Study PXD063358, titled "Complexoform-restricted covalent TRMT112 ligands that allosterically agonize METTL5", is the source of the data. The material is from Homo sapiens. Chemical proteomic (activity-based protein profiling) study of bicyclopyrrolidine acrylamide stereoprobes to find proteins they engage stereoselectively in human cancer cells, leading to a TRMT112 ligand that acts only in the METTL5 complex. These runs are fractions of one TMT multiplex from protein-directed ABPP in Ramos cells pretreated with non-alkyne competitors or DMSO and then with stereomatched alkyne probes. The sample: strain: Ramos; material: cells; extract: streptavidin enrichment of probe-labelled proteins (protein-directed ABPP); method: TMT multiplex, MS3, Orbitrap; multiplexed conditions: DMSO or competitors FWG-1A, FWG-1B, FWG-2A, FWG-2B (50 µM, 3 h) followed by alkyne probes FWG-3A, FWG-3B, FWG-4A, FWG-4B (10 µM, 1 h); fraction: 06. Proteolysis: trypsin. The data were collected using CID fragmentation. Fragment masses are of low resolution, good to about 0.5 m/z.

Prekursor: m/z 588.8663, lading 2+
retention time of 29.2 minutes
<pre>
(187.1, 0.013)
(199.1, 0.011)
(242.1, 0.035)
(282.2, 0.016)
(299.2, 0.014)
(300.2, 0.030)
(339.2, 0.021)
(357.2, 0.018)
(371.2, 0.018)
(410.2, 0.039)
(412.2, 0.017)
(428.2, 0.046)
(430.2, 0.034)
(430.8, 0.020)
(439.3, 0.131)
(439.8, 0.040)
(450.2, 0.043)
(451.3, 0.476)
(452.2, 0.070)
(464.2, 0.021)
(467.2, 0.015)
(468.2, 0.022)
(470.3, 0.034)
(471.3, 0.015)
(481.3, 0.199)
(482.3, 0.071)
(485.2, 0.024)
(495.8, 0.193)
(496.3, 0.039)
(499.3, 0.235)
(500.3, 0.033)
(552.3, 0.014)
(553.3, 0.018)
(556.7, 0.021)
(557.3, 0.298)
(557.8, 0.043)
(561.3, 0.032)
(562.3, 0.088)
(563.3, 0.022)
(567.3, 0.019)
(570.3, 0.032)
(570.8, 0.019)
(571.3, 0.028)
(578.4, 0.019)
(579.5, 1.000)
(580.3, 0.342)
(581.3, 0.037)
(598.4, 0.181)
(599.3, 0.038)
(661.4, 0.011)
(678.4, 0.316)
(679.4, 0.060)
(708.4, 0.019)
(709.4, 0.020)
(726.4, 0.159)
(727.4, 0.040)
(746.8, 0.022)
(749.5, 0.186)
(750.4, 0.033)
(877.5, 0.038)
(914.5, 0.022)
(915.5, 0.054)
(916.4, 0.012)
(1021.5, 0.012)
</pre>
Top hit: SVIQAVQK(tmtpro) 50%; SVLQAVQK(tmtpro) 50%
Leucine and isoleucine cannot be told apart here.
Precursor neutral mass: 1175.718 Da
Annotated peaks, assuming the first: 300.2 [b3+], 410.2 [b4-H2O+], 428.2 [b4+], 439.3 [y5++], 451.3 [y1+], 452.2 [y1+ 13C], 481.3 [b5-H2O+], 495.8 [y6++], 499.3 [b5+], 500.3 [b5+ 13C], 561.3 [y2-H2O+], 562.3 [y2-NH3+], 563.3 [y2-NH3+ 13C], 579.5 [y2+], 598.4 [b6+], 599.3 [b6+ 13C], 678.4 [y3+], 679.4 [y3+ 13C], 726.4 [b7+], 727.4 [b7+ 13C], 749.5 [y4+], 750.4 [y4+ 13C], 877.5 [y5+]